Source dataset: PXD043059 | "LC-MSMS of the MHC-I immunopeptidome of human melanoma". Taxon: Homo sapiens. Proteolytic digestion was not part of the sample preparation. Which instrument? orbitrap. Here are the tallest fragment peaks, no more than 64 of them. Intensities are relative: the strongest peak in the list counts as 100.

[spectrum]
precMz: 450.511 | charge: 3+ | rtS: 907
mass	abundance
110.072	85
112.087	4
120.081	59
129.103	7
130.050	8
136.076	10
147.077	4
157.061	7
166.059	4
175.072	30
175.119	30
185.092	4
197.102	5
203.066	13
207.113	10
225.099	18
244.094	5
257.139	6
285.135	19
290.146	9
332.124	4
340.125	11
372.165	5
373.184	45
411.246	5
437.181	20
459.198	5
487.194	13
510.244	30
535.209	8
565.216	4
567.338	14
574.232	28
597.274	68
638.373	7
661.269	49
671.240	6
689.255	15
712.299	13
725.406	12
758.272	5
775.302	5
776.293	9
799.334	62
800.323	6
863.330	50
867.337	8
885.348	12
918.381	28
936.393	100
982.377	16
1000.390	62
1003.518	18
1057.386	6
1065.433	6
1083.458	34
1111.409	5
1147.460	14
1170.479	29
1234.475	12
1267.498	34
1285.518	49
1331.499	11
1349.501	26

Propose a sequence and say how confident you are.
DSFHSDSHM(ox)DR, 0.99

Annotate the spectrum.
Imm-H: 110.072
Imm-R-17: 112.087
Imm-F: 120.081
a2: 175.072
y1: 175.119
int(HS-28): 197.102
b2: 203.066
int(HS): 225.099
int(FH-28): 257.139
int(FH): 285.135
y2: 290.146
b3-18: 332.124
int(HSD): 340.125
int(SFH): 372.165
y3-64: 373.184
y3: 437.181
a4: 459.198
b4: 487.194
y4-64: 510.244
y5-64: 597.274
y5: 661.269
b6-18: 671.240
b6: 689.255
y6-64: 712.299
b7-18: 758.272
y7-64: 799.334
y7: 863.330
y8-64: 936.393
y8-18: 982.377
y8: 1000.390
y9-64: 1083.458
b10-64: 1111.409
y9: 1147.460

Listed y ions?
y1, y2, y3, y5, y7, y8 and y9.

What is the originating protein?
Protein IWS1 homolog (IWS1, Q96ST2), residues 347 to 357.